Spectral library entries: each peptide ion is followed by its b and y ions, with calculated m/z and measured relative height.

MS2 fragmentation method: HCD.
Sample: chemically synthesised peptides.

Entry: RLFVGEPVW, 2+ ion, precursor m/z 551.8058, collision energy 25
(205.097, 59) = y1
(270.192, 1) = b2
(287.179, 1) = b5++
(304.166, 3) = y2
(351.700, 5) = b6++
(400.227, 12) = b7++
(401.218, 20) = y3
(417.261, 2) = b3
(449.761, 1) = b8++
(516.329, 7) = b4
(573.351, 2) = b5
(587.282, 1) = y5
(686.351, 1) = y6
(702.393, 67) = b6
(799.446, 3) = b7
(833.419, 1) = y7
(898.515, 100) = b8

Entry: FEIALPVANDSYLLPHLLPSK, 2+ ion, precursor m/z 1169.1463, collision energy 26
(277.118, 27) = b2
(331.198, 51) = y3
(390.202, 34) = b3
(444.282, 22) = y4
(461.239, 99) = b4
(574.324, 57) = b5
(791.477, 75) = y7
(841.482, 9) = b8
(882.488, 100) = y16++
(904.561, 25) = y8
(939.030, 32) = y17++
(974.549, 12) = y18++
(1070.552, 8) = b10
(1496.811, 10) = y13
(1567.848, 12) = y14
(1763.969, 47) = y16

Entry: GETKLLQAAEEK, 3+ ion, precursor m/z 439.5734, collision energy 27
(147.113, 22) = y1
(187.071, 45) = b2
(203.103, 5) = y3++
(238.621, 5) = y4++
(274.140, 7) = y5++
(276.155, 22) = y2
(338.169, 9) = y6++
(405.198, 17) = y3
(416.214, 5) = b4
(476.235, 43) = y4
(515.301, 18) = y9++
(529.298, 19) = b5
(547.272, 99) = y5
(565.824, 100) = y10++
(630.346, 5) = y11++
(675.331, 32) = y6
(770.441, 5) = b7
(788.415, 16) = y7
(901.499, 22) = y8

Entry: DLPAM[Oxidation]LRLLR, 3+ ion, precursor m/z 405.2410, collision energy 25
(175.119, 1) = y1
(229.118, 6) = b2
(279.198, 1) = y4++
(288.203, 1) = y2
(326.171, 1) = b3
(335.740, 1) = y5++
(401.287, 1) = y3
(409.257, 1) = y6++
(444.776, 9) = y7++
(493.302, 100) = y8++
(549.844, 1) = y9++
(557.388, 1) = y4
(670.472, 1) = y5

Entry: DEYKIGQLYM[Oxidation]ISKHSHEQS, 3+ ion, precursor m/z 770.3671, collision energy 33
(106.050, 14) = y1
(234.108, 11) = y2
(245.077, 100) = b2
(408.140, 25) = b3
(500.210, 26) = y4
(587.242, 19) = y5
(629.295, 16) = b10++
(649.319, 36) = b5
(706.341, 40) = b6
(724.301, 38) = y6
(729.353, 15) = b12++
(830.891, 60) = y14++
(834.399, 27) = b7
(852.396, 18) = y7
(887.433, 55) = y15++
(939.428, 43) = y8
(947.483, 38) = b8
(951.481, 46) = y16++
(1052.512, 28) = y9
(1199.547, 19) = y10

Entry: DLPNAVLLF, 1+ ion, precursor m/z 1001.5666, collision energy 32
(166.086, 4) = y1
(279.170, 11) = y2
(326.171, 6) = b3
(440.214, 13) = b4
(511.251, 100) = b5
(610.320, 80) = b6
(723.404, 36) = b7
(773.456, 5) = y7
(836.488, 4) = b8